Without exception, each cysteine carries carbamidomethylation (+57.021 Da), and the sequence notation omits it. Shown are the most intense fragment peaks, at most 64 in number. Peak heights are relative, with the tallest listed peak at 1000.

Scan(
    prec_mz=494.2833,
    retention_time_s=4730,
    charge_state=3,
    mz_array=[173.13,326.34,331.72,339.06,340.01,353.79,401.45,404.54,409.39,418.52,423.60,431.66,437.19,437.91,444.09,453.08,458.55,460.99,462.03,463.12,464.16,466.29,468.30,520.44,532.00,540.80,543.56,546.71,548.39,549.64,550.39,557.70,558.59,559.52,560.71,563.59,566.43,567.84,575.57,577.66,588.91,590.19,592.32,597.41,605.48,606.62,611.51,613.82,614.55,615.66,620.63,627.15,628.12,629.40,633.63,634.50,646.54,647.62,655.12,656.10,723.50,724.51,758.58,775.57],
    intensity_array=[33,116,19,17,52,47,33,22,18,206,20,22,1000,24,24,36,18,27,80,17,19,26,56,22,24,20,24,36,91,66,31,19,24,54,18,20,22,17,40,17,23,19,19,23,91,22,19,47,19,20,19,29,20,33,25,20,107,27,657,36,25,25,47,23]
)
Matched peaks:
* 437.19 = y(11) 3+
* 655.12 = y(11) 2+
* 758.58 = y(6)
* 401.45 = y(3)
* 629.40 = y(5)
* 173.13 = b(2)
* 723.50 = b(7)
Likeliest peptide: TAPLDPKELDILR
How sure: medium
Lower-ranked matches: HRILWESASLLR [very low]
Precursor neutral mass: 1479.828 Da

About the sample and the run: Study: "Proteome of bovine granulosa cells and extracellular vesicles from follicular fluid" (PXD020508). In terms of species, the sample is from Bos taurus. Recorded for this sample: material: follicular fluid extracellular vesicles; setting: small antral follicles 3-6 mm; extract: SDS-PAGE 10 bands, in-gel trypsin digest. Proteins were digested with trypsin. The spectra were recorded on LTQ Orbitrap Velos. Expect fragment mass errors of up to 0.5 m/z.